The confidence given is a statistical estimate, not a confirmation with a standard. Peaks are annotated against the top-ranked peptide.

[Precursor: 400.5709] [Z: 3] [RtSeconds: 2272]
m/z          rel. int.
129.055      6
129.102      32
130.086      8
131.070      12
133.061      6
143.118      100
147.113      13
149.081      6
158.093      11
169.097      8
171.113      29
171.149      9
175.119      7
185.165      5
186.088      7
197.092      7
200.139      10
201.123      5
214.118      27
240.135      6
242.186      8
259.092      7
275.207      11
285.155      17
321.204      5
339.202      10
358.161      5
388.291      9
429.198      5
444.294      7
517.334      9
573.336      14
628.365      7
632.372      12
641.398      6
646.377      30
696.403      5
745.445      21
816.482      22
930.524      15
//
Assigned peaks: [(143.118, "a(2)"), (171.113, "b(2)"), (214.118, "internal-AAA"), (816.482, "y(7)"), (745.445, "y(6)"), (285.155, "internal-AAAA"), (158.093, "y(1)-NH3"), (175.119, "y(1)")]
Possible identities:
* VAAAAATEARLR	60%
* APAVIRKAMDK	15%
More than one peptide fits the precursor and some of the fragments.

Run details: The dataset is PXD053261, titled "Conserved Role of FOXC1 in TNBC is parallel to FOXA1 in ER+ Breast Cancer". The sample was taken from Homo sapiens. Recorded for this sample: strain: BT-549; material: cells (chromatin lysate); health: triple-negative breast cancer; medium: RPMI 1640 with 10% FBS; treatment: anti-FOXC1 pull-down; extract: RIME immunoprecipitation, on-bead tryptic digest. Digestion was done with trypsin. Spectra were recorded on Q Exactive HF using HCD fragmentation.